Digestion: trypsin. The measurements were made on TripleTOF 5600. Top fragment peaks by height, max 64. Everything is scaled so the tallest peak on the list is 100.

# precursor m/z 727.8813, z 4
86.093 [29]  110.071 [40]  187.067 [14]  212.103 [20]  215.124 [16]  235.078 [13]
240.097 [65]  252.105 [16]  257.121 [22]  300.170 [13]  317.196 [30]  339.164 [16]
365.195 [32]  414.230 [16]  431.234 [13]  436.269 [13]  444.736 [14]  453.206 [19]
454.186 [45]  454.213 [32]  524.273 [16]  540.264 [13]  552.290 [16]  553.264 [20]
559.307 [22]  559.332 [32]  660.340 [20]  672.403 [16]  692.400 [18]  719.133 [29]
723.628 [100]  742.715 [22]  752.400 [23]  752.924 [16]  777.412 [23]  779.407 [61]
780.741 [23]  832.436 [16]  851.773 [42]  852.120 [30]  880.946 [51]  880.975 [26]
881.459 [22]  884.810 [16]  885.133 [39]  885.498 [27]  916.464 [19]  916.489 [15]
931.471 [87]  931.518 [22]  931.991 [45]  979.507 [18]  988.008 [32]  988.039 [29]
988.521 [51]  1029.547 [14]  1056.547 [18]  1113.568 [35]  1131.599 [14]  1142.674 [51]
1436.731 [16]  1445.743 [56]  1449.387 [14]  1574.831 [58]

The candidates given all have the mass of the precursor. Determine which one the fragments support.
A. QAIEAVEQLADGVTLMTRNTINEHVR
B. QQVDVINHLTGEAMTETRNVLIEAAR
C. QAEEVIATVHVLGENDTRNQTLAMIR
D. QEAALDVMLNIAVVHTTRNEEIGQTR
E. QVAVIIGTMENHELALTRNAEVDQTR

(B)

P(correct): 0.99
Fragment annotation: y3 at 317.196; y6 at 672.403; y8 at 885.498; y10 at 1142.674; y13++ at 752.400; y14 at 1574.831; y16++ at 880.946; y17++ at 931.471; y18++ at 988.008; y19++ at 1056.547; y20++ at 1113.568; y20+++ at 742.715; y23+++ at 851.773; y24+++ at 884.810; b2 at 257.121; b9++ at 524.273; y3-NH3 at 300.170; y18-NH3++ at 979.507; b2-NH3 at 240.097; b3-NH3 at 339.164; b4-H2O at 453.206; b4-NH3 at 454.186; b5-NH3 at 553.264; b7-H2O at 779.407; b8-H2O at 916.464; b9-H2O at 1029.547; b10-NH3 at 1131.599; parent-NH3++++ at 723.628; internal INH at 365.195; immonium L/I at 86.093; immonium H at 110.071